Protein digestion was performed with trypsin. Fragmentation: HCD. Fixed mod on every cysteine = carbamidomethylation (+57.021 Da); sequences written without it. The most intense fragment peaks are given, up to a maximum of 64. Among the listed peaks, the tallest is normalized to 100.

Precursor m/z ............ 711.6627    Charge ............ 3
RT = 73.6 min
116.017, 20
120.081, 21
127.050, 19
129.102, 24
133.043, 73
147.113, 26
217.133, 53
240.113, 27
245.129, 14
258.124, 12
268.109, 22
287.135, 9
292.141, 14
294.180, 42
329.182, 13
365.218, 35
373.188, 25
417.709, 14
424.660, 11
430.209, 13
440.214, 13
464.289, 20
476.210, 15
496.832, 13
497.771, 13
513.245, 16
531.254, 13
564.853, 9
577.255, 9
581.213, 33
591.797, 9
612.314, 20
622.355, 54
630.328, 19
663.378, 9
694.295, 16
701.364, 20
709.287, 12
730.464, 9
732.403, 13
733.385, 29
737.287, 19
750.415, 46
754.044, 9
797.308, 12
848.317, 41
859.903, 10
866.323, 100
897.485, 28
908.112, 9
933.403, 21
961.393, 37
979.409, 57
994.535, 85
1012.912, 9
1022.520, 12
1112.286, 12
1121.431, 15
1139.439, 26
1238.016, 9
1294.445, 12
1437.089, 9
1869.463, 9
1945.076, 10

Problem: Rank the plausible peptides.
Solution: [+42.0106]-GWGPHCEICPFQGTVAFK
Posterior probability: 0.99

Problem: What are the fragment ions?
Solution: b7 = 866.32, y9 = 994.54, immonium C(cam) = 133.04, b8 = 979.41, y6 = 622.36, int. PF-CO = 217.13, y7 = 750.42, y2 = 294.18, b7-H2O = 848.32, b8-H2O = 961.39, y3 = 365.22, y7-NH3 = 733.39, y8 = 897.49, y1 = 147.11, b9 = 1139.44, int. PFQ = 373.19, y1-H2O = 129.10, b2-H2O = 268.11, immonium F = 120.08, y4 = 464.29, int. PFQGTV = 630.33, b6 = 737.29, b9-H2O = 1121.43, int. GPH = 292.14, int. PF = 245.13, y9++ = 497.77, int. PFQG = 430.21, y7-H2O = 732.40, int. PFQGT = 531.25, int. GTVA = 329.18, a6 = 709.29, a2 = 258.12, int. PHCEIC = 797.31, b7-H2O++ = 424.66, b5 = 577.26, int. QGT = 287.14

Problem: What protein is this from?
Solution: Fibrillin-1 (FBN1, P35555), residues 2370 to 2387.

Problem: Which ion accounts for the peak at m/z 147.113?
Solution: The annotation at m/z 147.113 is y1, which stands for the last residue (K), charge 1+.